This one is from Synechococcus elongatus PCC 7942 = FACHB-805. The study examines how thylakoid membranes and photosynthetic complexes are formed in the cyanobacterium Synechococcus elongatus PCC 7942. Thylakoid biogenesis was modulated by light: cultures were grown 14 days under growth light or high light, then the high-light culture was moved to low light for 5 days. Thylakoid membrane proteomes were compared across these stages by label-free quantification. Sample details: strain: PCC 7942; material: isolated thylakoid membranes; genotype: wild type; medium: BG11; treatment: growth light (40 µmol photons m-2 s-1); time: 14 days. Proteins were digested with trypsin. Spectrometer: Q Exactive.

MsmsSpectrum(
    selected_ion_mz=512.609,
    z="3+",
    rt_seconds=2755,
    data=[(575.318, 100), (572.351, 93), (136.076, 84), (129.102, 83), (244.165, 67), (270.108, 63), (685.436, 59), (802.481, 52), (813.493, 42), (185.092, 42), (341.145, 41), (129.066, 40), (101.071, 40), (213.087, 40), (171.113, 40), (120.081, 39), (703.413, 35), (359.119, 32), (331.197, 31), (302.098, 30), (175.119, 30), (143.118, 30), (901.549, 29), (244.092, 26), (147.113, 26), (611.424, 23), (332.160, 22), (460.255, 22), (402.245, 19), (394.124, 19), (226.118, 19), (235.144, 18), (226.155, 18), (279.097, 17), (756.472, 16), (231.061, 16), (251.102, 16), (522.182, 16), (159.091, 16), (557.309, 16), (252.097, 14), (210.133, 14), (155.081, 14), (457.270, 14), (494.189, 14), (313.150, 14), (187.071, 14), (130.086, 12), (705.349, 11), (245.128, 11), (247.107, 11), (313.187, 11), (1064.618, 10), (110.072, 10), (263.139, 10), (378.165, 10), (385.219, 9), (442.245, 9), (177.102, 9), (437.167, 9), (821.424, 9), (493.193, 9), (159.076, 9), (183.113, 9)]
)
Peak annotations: 147.11 = y1 +K | 244.17 = y2 +P | 331.20 = y3 +S | 575.32 = y5 +PF | 703.41 = y6 +K | 802.48 = y7 +V | 901.55 = y8 +V | 1064.62 = y9 +Y | 171.11 = b2 +LG | 129.10 = y1-H2O | 130.09 = y1-NH3 | 226.16 = y2-H2O | 313.19 = y3-H2O | 460.26 = y4-H2O | 557.31 = y5-H2O | 143.12 = a2 | 244.09 = GAD internal | 302.10 = ADD internal | 332.16 = PFS internal | 359.12 = GADD internal | 378.17 = DYV internal | 394.12 = DDY internal | 493.19 = DDYV internal | 120.08 = F immonium | 136.08 = Y immonium
Sequences that fit:
* LGADDYVVKPFSPK (very high, 99%)
Modifications: none
Elemental formula: C72H110N16O21
Cleavages seen: 9 of 13
Neutral mass: 1534.805 Da
Termini: one end was not made by the enzyme
Residues whose order the peaks leave open: L1-G2, A3-D5, P10-F11